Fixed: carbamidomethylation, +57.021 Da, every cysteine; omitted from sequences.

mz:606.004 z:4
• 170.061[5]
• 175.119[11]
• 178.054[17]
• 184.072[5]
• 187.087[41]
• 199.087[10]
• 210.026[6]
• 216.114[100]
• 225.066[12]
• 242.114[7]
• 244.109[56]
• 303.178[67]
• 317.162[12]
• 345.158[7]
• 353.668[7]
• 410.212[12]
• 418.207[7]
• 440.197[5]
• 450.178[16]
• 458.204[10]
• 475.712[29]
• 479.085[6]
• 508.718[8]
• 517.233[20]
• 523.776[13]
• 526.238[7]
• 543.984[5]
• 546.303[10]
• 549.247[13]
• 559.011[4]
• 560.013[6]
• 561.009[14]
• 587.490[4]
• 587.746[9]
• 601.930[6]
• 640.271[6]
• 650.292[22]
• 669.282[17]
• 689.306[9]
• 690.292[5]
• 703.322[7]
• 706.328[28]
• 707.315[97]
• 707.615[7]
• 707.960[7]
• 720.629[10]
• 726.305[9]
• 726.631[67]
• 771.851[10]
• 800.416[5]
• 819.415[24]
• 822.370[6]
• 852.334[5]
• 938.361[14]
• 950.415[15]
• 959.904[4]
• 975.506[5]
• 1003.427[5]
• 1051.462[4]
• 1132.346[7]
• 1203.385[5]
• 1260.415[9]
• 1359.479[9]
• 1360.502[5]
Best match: GWGN(deam)SDCTHDEDAGVICKDQR, probability 80%; or GWGNSDCTHDEDAGVICKDQR with an M+1 precursor, probability 15%
Deamidation and a 13C precursor both add about 1 Da.
Source protein: Lysyl oxidase homolog 3 (LOXL3, P58215)
Location: 128-148
Observed mass: 2419.987 Da
Peak identities (first sequence): 175.119 = y1, 216.114 = a2, 244.109 = b2, 303.178 = y2, 345.158 = y5-NH3²⁺, 353.668 = y5²⁺, 410.212 = y6²⁺, 418.207 = y3, 523.776 = y9²⁺, 546.303 = y4, 601.930 = y15³⁺, 640.271 = y16³⁺, 669.282 = y17³⁺, 689.306 = y5-NH3, 703.322 = y12²⁺, 706.328 = y5, 707.615 = y18³⁺, 726.631 = y19³⁺, 771.851 = y13²⁺, 819.415 = y6, 822.370 = y14²⁺, 938.361 = b17²⁺, 959.904 = y16²⁺, 975.506 = y8, 1003.427 = y17²⁺, 1260.415 = b11

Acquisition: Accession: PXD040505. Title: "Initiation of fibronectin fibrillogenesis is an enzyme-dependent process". The sample derives from Homo sapiens. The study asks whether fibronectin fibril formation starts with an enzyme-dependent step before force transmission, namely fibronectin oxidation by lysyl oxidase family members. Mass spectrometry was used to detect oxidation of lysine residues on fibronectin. Proteins reduced with DTT, alkylated with iodoacetamide, trypsin digested in solution or in gel; C18 desalting; reverse-phase nanoLC on a Reprosil capillary; Q Exactive Plus or HF, positive mode, top 10 or top 18 HCD; MaxQuant or Andromeda search with lysine oxidation as a variable modification. Enzyme: trypsin. Tandem mass spectra were obtained by HCD.